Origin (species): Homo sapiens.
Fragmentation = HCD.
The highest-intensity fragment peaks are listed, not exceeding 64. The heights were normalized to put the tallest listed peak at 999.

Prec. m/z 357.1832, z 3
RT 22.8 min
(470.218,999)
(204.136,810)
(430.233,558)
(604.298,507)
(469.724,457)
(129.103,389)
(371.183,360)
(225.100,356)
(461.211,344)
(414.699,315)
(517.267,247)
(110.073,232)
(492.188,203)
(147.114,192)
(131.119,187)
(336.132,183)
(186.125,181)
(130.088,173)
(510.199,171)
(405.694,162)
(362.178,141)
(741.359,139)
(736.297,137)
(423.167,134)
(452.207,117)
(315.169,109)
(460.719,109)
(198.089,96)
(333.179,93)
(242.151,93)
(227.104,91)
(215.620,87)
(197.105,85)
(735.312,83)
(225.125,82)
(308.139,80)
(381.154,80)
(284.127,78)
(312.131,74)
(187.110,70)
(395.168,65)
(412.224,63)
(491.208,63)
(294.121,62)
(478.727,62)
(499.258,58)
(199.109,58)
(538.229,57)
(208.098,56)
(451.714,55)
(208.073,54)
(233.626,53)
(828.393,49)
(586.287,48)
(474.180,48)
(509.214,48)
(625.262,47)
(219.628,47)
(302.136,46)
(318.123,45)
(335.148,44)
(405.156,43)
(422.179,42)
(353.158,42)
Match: LQSHSSPEGK - 0.99
Calculated monoisotopic mass: 1068.5200 Da; Precursor error: +7.3 ppm; Share of listed intensity explained: 74%; Taxon: Homo sapiens; Observed mass: 1068.528 Da; Stretches of unproven order: none
Peak assignments: y9-NH3^2 (470.218), y2 (204.136), y4 (430.233), y6 (604.298), y9-H2O^2 (469.724), y1-H2O (129.103), y7^2 (371.183), internal-SH (225.100), y8^2 (414.699), y5 (517.267), imm. H (110.073), y1 (147.114), y2-H2O (186.125), y1-NH3 (130.088), y8-H2O^2 (405.694), y7-H2O^2 (362.178), y7 (741.359), y3-H2O (315.169), y3 (333.179), b2 (242.151), internal-PE (227.104), y4^2 (215.620), internal-SH-CO (197.105), b2-NH3 (225.125), internal-PEG (284.127), internal-SHS (312.131), y2-NH3 (187.110), y4-H2O (412.224), internal-SHS-H2O (294.121), y9^2 (478.727), y5-H2O (499.258), internal-PE-CO (199.109), b4^2 (233.626), y8 (828.393), y6-H2O (586.287), internal-QSH-H2O (335.148), internal-QSH (353.158)